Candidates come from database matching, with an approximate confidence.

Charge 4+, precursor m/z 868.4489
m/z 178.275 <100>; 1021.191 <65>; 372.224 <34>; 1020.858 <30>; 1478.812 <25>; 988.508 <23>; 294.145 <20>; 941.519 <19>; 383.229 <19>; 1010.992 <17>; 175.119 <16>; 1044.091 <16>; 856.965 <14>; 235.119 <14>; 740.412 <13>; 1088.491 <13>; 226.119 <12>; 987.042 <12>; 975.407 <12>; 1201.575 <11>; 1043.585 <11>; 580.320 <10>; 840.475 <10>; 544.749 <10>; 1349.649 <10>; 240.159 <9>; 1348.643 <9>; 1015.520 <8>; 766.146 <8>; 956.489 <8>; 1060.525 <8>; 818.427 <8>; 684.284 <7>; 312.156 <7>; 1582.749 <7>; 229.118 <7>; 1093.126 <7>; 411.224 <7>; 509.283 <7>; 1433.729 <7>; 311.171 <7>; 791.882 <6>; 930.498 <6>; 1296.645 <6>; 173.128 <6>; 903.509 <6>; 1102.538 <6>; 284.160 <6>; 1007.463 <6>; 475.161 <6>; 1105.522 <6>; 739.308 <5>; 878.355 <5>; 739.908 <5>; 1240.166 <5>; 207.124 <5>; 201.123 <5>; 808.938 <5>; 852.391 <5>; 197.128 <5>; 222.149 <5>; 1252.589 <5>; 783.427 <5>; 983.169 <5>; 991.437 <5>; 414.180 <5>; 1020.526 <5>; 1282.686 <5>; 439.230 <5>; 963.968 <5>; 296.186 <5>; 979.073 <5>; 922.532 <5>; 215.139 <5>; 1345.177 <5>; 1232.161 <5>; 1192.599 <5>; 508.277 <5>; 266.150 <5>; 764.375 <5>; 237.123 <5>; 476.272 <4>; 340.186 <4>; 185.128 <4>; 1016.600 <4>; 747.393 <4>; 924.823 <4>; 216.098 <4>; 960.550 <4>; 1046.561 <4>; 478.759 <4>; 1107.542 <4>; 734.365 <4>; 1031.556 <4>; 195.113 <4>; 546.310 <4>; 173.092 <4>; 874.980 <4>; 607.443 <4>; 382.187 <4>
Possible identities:
1) (-17.03)-QTVVPPPMC(+57.02)TYQLLFPHPVNQVTFLAHPQK	0.99
Theoretical neutral mass: 3469.7679 Da; Precursor error: -0.4 ppm; Explained intensity: 41%; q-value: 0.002; Precursor neutral mass: 3469.766 Da
Assigned peaks:
  284.160 a3
  294.145 b3-H2O
  311.171 internal PVN
  312.156 b3
  372.224 y3
  382.187 internal FPH
  383.229 a4
  411.224 b4
  439.230 internal PVNQ
  508.277 b5
  509.283 y4
  580.320 y5
  684.284 internal PPPMC(+57.02)T
  739.908 y13++
  840.475 y7
  856.965 y15++
  930.498 y16++
  941.519 y8
  987.042 y17++
  988.508 y25+++
  1020.858 y26+++
  1021.191 y26+++ isotope
  1043.585 y18++
  1044.091 y18++ isotope
  1282.686 y11
  1433.729 y24++
  1478.812 y13

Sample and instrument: Enzyme: trypsin. The experiment used Orbitrap Fusion Lumos as its mass spectrometer.